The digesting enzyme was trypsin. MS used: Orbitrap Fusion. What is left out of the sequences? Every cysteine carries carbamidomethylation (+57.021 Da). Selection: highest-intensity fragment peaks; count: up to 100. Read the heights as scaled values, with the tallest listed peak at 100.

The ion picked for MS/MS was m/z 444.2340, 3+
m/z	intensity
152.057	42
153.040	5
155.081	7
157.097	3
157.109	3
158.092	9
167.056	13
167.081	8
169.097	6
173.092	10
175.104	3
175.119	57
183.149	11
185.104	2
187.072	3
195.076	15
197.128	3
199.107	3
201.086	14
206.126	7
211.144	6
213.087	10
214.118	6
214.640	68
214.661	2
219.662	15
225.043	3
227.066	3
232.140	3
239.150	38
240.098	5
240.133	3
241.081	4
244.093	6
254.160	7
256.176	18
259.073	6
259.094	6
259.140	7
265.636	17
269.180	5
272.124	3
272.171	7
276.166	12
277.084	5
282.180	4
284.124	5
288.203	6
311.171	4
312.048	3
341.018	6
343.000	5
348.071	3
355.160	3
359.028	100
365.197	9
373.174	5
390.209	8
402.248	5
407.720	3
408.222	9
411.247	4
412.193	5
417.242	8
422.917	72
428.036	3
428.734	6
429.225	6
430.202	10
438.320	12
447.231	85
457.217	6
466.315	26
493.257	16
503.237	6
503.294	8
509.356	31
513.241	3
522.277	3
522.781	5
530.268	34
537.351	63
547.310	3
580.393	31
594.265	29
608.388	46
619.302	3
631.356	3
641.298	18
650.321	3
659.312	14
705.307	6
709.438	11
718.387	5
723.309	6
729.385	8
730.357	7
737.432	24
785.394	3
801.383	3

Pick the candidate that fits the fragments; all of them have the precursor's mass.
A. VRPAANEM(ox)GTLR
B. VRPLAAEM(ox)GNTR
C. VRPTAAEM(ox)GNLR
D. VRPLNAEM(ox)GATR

The answer is B.

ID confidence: almost certain
Fragment matches: y1 +R 175.119 | y2 +T 276.166 | y3 +N 390.209 | y4 +G 447.231 | y5 +M(ox) 594.265 | y6 +E 723.309 | b2 +VR 256.176 | b4 +PL 466.315 | b5 +A 537.351 | b5++ 269.180 | b6 +A 608.388 | b7 +E 737.432 | y1-H2O 157.109 | y1-NH3 158.092 | y2-NH3 259.140 | y4-NH3 430.202 | y5-CH4SO 530.268 | y6-CH4SO 659.312 | y8-CH4SO 801.383 | b2-NH3 239.150 | a4 438.320 | a5 509.356 | a6 580.393 | a7 709.438 | int. AAE 272.124 | int. PLA 282.180